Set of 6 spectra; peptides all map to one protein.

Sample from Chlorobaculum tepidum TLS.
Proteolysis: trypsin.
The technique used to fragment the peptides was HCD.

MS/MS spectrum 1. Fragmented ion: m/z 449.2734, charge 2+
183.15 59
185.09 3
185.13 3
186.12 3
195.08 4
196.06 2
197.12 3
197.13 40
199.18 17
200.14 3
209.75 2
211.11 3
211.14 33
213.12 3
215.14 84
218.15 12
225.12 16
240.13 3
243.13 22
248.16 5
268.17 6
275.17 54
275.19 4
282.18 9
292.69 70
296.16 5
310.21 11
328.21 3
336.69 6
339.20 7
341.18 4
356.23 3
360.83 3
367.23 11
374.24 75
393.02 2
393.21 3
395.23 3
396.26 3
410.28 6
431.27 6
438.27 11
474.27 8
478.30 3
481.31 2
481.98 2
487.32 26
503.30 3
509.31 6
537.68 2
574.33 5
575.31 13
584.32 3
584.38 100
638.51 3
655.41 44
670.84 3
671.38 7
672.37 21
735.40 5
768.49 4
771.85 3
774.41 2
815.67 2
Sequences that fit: {"ELAPIVGAK": "99%"}
Peak assignments:
ion	m/z
y6+	584.38
a2+	215.14
y4+	374.24
y6++	292.69
internal PI-CO	183.15
y3+	275.17
y7+	655.41
internal PI	211.14
y5+	487.32
b2+	243.13
b2-H2O+	225.12
y2+	218.15
internal PIV	310.21
internal PIVG	367.23
internal PIVGA	438.27
internal LAP	282.18
b3-H2O+	296.16
y8+	768.49
y7++	328.21
b4-H2O+	393.21
y4-H2O+	356.23
y2-H2O+	200.14
internal LA	185.13

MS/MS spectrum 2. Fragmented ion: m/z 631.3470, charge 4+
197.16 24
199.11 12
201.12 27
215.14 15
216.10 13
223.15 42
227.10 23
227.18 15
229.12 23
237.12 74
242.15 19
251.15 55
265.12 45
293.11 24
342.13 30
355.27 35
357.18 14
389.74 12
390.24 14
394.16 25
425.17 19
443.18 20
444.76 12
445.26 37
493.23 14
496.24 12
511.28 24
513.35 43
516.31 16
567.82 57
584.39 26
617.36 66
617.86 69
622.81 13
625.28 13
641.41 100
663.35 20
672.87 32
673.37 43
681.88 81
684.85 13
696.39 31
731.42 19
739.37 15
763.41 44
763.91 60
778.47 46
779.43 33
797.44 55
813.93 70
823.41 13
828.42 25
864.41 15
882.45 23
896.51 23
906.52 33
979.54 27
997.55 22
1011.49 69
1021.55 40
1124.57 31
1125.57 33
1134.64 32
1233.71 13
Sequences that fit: {"KILPEDTVTYEVLDQHGAPLKR": "99%"}
Peak assignments:
ion	m/z
y6+	641.41
y12++	681.88
internal TY-CO	237.12
y14++	813.93
y11++ isotope	617.86
y11++	617.36
y13++ isotope	763.91
y10++	567.82
b7+	797.44
y7+	778.47
internal TY	265.12
y13++	763.41
y12-H2O++ isotope	673.37
y4+	513.35
y9+	1021.55
y8-NH3++	445.26
b3+	355.27
b7-H2O+	779.43
y8+	906.52
y12-H2O++	672.87
y10+	1134.64
b6+	696.39
internal PED	342.13
internal TV	201.12
b9-H2O+	979.54
y5+	584.39
internal TYE	394.16
internal YE	293.11
y9++	511.28
b8+	896.51
internal PE	227.10
internal EV	229.12
b9+	997.55
internal PEDT	443.18
internal IL	227.18
internal LDQ	357.18
internal VTYE	493.23
y11+	1233.71
internal PE-CO	199.11
y7++	389.74

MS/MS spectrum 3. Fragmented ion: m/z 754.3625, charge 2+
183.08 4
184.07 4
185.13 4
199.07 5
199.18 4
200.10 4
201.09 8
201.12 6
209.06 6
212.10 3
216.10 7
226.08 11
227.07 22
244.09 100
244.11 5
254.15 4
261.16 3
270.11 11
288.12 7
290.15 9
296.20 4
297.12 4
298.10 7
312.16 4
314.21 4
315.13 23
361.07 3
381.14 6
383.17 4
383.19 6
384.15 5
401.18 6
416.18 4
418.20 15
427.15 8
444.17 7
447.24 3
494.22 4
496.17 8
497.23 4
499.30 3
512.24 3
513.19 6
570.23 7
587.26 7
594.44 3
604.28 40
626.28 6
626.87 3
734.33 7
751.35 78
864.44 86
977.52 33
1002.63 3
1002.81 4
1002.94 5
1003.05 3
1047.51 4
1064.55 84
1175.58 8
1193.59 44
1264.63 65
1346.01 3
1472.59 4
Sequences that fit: {"DQAESILFWQDR": "99%"}
Peak assignments:
ion	m/z
b2+	244.09
y6+	864.44
y8+	1064.55
y5+	751.35
y10+	1264.63
y9+	1193.59
y4+	604.28
y7+	977.52
b3+	315.13
b2-NH3+	227.07
y3+	418.20
b2-H2O+	226.08
internal AES-H2O	270.11
y2+	290.15
b4-NH3+	427.15
internal AE	201.09
y9-H2O+	1175.58
y4-NH3+	587.26
a2+	216.10
b4+	444.17
y5-NH3+	734.33
b3-NH3+	298.10
internal AES	288.12
y3-NH3+	401.18
b5-H2O+	513.19
b6-H2O+	626.28
internal SI	201.12
internal SIL-H2O	296.20
internal SIL	314.21
internal AE-H2O	183.08
internal QA	200.10
b3-H2O+	297.12
a4+	416.18
internal LFW	447.24
internal LF	261.16

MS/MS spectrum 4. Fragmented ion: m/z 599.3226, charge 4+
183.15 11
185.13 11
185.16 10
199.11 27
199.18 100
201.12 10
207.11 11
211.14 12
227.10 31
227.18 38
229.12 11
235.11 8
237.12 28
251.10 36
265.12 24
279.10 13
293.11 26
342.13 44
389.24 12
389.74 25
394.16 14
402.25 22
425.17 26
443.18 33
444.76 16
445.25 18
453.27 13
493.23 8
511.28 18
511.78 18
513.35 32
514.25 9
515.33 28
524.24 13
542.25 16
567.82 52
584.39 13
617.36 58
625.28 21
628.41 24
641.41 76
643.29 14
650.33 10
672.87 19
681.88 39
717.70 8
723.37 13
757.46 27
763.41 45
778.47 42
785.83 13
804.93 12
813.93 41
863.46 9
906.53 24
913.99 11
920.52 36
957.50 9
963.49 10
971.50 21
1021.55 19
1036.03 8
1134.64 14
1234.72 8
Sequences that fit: {"ILPEDTVTYEVLDQHGAPLKR": "99%"}
Peak assignments:
ion	m/z
a2+	199.18
y6+	641.41
y11++	617.36
y10++	567.82
y13++	763.41
internal PED	342.13
y7+	778.47
y14++	813.93
y12++	681.88
b2+	227.18
internal PEDT	443.18
y4+	513.35
internal PE	227.10
internal TY-CO	237.12
internal PE-CO	199.11
internal YE	293.11
y7++	389.74
internal TY	265.12
y8+	906.53
y17++	971.50
y9+	1021.55
y12-H2O++	672.87
y9++ isotope	511.78
y8-NH3++	445.25
y9++	511.28
internal PEDTV	542.25
y10+	1134.64
internal PEDTVT	643.29
internal TYE	394.16
y19+++	723.37
b4+	453.27
y5+	584.39
internal LP	211.14
y14-H2O++	804.93
y16++	913.99
internal LP-CO	183.15
internal EV	229.12
internal TV	201.12
y15++	863.46
internal VTYE	493.23
y18++	1036.03

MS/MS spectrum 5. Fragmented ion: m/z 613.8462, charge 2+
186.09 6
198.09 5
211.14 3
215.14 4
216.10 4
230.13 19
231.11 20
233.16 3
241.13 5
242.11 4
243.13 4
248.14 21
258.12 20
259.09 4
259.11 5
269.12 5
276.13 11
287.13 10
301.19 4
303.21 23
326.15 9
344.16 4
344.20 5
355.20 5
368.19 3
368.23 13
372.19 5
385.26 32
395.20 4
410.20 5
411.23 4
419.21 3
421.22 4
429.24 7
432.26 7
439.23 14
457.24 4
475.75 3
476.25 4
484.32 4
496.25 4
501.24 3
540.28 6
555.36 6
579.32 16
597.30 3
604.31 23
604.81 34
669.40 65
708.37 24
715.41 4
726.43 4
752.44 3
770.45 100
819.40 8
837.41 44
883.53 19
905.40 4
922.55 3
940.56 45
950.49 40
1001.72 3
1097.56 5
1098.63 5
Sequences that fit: {"GAGTGLTGGAVPLR": "99%"}
Peak assignments:
ion	m/z
y8+	770.45
y7+	669.40
y10+	940.56
y3+	385.26
y9+	883.53
b6-H2O+	439.23
y3-NH3+	368.23
b4+	287.13
b5-H2O+	326.15
a6+	429.24
y5+	555.36
b7-H2O+	540.28
b3+	186.09
b4-H2O+	269.12
internal GTG-H2O	198.09
y12+	1098.63
y4+	484.32
b6+	457.24
internal GTG	216.10
internal LT	215.14
b5+	344.16
y10-H2O+	922.55
y8-H2O+	752.44
b8-H2O+	597.30
internal PL	211.14

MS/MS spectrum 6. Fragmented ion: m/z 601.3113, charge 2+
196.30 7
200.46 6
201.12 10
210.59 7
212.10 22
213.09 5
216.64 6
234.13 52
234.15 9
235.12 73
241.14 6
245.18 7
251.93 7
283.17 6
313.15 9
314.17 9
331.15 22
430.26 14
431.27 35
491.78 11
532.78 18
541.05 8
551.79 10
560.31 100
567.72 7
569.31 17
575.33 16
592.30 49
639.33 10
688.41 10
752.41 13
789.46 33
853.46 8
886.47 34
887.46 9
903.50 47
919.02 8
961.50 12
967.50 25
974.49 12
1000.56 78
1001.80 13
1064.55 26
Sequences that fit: {"HPNTLM(ox)FVAR": "99%"}
Peak assignments:
ion	m/z
y9-CH4SO+	1000.56
b2+	235.12
parent-H2O++	592.30
y8-CH4SO+	903.50
y7-CH4SO+	789.46
y9+	1064.55
y8+	967.50
b3-H2O+	331.15
y9++	532.78
parent-CH4SO++	569.31
y5-CH4SO+	575.33
y6+	752.41
y6-CH4SO+	688.41
y5+	639.33
internal PNT	313.15
y7+	853.46

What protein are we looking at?
Oxidoreductase, FAD-binding (CT1139, Q8KDB5).

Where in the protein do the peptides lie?
ELAPIVGAK (82-90), GAGTGLTGGAVPLR (144-157), KILPEDTVTYEVLDQHGAPLKR (273-294), ILPEDTVTYEVLDQHGAPLKR (274-294), HPNTLMFVAR (437-446), DQAESILFWQDR (447-458).

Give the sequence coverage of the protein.
6%, that is 67 of 1160 residues.